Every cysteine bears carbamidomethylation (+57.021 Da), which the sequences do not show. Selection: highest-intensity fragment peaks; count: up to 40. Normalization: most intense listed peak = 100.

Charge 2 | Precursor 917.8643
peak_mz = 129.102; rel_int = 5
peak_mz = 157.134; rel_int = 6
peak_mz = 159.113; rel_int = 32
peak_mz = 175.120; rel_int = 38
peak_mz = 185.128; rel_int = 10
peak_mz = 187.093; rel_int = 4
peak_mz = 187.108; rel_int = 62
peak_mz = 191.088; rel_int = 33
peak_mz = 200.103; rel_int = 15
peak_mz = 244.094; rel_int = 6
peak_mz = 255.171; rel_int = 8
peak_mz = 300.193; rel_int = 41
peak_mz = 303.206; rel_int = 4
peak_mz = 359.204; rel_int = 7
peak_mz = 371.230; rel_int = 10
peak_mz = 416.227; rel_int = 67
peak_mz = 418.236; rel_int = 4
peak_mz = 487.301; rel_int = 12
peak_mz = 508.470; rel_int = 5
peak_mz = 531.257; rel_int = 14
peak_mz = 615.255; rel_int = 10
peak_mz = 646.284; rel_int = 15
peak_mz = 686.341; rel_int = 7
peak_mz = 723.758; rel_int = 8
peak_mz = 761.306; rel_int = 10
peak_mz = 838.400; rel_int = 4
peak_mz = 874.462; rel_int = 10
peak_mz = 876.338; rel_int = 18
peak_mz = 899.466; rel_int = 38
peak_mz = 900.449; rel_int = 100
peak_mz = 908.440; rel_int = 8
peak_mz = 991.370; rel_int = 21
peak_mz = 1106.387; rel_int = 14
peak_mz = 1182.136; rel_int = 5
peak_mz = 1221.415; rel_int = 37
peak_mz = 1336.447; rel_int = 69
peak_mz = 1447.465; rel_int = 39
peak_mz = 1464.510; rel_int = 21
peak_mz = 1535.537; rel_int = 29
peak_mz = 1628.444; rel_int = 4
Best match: SVLAQDDDDDDDDGPSR (confidence 0.99)
Modified residues: none
Calculated mass: 1833.7137 Da
Mass error: +0.2 ppm
Intensity explained: 69%
Taxon: Streptomyces rimosus
Neutral mass: 1833.714 Da
Order not shown by the fragments: S1-V2, P15-S16
Ions assigned: y12 at 1336.447 | y4 at 416.227 | b2 at 187.108 | b3 at 300.193 | y13-NH3 at 1447.465 | y1 at 175.120 | y11 at 1221.415 | a2 at 159.113 | y14 at 1535.537 | y9 at 991.370 | y13 at 1464.510 | y8 at 876.338 | y6 at 646.284 | int(AQ) at 200.103 | y10 at 1106.387 | y5 at 531.257 | b4 at 371.230 | int(LA) at 185.128 | y7 at 761.306 | y13-H2O 2+ at 723.758 | y3 at 359.204 | int(QD) at 244.094 | int(LA-CO) at 157.134

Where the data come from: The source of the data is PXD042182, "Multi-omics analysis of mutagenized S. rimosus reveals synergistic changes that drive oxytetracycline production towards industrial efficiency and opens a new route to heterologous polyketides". This sample is of Streptomyces rimosus subsp. rimosus origin. The proteins were cleaved with trypsin. The mass spectrometer used for acquisition was Q Exactive HF. The software merged each recognised isotope cluster into one peak at charge 1.